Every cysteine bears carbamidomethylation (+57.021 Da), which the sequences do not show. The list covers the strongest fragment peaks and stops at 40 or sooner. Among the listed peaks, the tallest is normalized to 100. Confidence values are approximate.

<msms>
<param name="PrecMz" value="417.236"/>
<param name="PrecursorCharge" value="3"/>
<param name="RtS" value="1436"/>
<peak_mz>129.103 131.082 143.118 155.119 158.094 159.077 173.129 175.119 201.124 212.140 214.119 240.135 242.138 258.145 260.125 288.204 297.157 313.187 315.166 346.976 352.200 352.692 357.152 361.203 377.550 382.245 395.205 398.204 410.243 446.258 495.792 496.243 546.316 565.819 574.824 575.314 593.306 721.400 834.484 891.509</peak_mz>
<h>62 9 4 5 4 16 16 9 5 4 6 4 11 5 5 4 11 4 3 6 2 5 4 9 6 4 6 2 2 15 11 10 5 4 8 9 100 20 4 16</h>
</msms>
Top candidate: TGTVGIKPTYGR 99%
PTMs: none
Elemental formula: C55H92N16O17
Monoisotopic mass: 1248.6826 Da
Share of listed intensity explained: 68%
From protein: Glutamyl-tRNA(Gln) amidotransferase subunit A (gatA, Q577Z3)
Protein positions: 191-202
Species: Brucella abortus
Precursor neutral mass: 1248.686 Da
Residues the ladder does not order: P8-T9, Y10-G11
Assignments:
131.08,a2
158.09,y1-NH3
159.08,b2
173.13,internal TV-CO
175.12,y1
201.12,internal TV
240.14,internal GTV-H2O
258.15,internal GTV
260.13,b3
297.16,y5²⁺
315.17,internal GTVG
352.20,y6-H2O²⁺
352.69,y6-NH3²⁺
361.20,y6²⁺
395.21,y3
398.20,b5-H2O
446.26,y8²⁺
495.79,y9²⁺
546.32,y10²⁺
565.82,y11-H2O²⁺
574.82,y11²⁺
593.31,y5
721.40,y6
834.48,y7
891.51,y8

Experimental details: The sample is from Brucella abortus. Conditions of this sample: strain: 104-M; material: cells. Peptides were produced with trypsin as the protease. Spectra were acquired on Q Exactive.